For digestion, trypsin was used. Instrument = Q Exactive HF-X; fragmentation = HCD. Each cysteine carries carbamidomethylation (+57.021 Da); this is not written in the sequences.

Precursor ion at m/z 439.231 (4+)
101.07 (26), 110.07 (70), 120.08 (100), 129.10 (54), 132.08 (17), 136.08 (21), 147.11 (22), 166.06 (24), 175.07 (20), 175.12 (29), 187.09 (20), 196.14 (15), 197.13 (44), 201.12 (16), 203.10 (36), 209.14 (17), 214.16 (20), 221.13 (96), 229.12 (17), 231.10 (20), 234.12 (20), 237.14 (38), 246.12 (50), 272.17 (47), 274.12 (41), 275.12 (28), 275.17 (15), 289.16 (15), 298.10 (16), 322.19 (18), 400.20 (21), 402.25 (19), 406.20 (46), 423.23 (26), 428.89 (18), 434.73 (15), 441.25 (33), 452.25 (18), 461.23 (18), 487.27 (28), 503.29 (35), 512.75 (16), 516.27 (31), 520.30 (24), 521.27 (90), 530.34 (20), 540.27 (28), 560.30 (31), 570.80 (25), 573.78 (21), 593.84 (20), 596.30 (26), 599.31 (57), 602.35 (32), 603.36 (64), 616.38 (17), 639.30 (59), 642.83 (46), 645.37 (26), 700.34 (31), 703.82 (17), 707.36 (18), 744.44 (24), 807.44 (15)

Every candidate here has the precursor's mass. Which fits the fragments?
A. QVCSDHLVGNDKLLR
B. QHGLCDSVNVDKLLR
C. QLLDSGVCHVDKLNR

C = QLLDSGVCHVDKLNR. How many b and y ions does each candidate match? 1 for A, 1 for B and 13 for C.

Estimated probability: 99%
Matched peaks:
101.07	a1
110.07	immonium H
175.12	y1
214.16	a2
289.16	y2
402.25	y3
428.89	y11^3
434.73	precursor-H2O^4
441.25	y7^2
452.25	b4-H2O
512.75	y8-NH3^2
521.27	y8^2
530.34	y4
540.27	b5-NH3
570.80	y9^2
596.30	b6-H2O
599.31	y10^2
642.83	y11^2
645.37	y5
700.34	y12^2
744.44	y6